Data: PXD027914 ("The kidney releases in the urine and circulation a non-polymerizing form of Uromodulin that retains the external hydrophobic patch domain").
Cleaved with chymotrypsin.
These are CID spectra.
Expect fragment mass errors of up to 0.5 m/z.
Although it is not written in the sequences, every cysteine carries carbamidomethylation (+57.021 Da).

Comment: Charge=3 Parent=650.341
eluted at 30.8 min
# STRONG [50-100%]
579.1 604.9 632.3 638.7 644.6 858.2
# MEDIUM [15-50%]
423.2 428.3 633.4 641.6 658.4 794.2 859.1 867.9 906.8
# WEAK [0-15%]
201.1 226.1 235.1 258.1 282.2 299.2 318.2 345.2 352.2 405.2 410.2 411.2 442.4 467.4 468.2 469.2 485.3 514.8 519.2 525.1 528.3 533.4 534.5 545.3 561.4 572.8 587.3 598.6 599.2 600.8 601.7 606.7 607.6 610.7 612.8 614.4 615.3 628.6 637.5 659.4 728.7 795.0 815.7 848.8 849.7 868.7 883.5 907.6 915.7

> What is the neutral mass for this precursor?
It is 1948.001 Da, since (m/z − 1.00728) × 3 gives that value.

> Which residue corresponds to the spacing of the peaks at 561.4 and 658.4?
Peak-to-peak difference 97.0; matches proline (P), residue mass 97.1.

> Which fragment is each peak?
b2+ (235.1) | b3-H2O+ (345.2) | y10++ (534.5) | y5+ (561.4) | y17+++ (604.9) | b17+++ (606.7) | p-H2O+++ (644.6) | y6+ (658.4) | y6+ isotope (659.4) | y14++ (728.7) | y15++ (794.2) | y16++ (858.2) | y8+ (883.5) | y17++ (906.8)

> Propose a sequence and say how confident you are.
- HPKMGPSFPSPKPGSERL: 99%

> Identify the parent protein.
Nectin-2 (NECTIN2, Q92692), residues 86 to 103.

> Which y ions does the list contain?
y5, y6, y8, y10, y14, y15, y16 and y17.